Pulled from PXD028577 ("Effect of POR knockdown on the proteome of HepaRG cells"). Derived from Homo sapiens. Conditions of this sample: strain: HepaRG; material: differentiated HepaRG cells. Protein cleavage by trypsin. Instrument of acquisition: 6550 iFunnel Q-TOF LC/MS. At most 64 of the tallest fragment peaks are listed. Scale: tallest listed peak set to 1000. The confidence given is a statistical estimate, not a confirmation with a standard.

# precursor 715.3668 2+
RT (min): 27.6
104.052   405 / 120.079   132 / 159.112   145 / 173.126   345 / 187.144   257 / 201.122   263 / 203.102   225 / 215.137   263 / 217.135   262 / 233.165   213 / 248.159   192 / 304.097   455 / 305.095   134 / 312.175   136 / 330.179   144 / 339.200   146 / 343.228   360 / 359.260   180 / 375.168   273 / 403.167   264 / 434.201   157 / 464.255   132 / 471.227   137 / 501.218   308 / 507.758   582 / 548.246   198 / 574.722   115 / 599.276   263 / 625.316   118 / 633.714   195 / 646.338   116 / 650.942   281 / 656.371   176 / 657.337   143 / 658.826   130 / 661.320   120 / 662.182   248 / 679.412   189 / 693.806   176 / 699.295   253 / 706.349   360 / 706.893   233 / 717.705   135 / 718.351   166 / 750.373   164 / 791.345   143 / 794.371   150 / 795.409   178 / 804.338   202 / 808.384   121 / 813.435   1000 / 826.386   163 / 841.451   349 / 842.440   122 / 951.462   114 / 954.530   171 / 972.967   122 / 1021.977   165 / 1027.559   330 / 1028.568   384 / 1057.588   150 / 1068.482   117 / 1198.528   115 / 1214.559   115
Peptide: GDMVTLPAGIYHR (prob. 90%)
Modifications: none
Chemical formula: C63H100N18O18S
Monoisotopic mass: 1428.7184 Da
Precursor mass error: +0.5 ppm
Explained intensity: 28%
Cleavages seen: 4 of 12
From protein: Acireductone dioxygenase (ADI1, Q9BV57)
Location: 122-134
Order taken from the database: G1-M3, T5-L6, P7-Y11, H12-R13
Assignments:
104.052  immonium M
304.097  b3
312.175  y2
339.200  internal-LPAG
375.168  a4
403.167  b4
599.276  b6-H2O
706.349  precursor-H2O²⁺
813.435  y7
1027.559  y9
1028.568  y9 M+1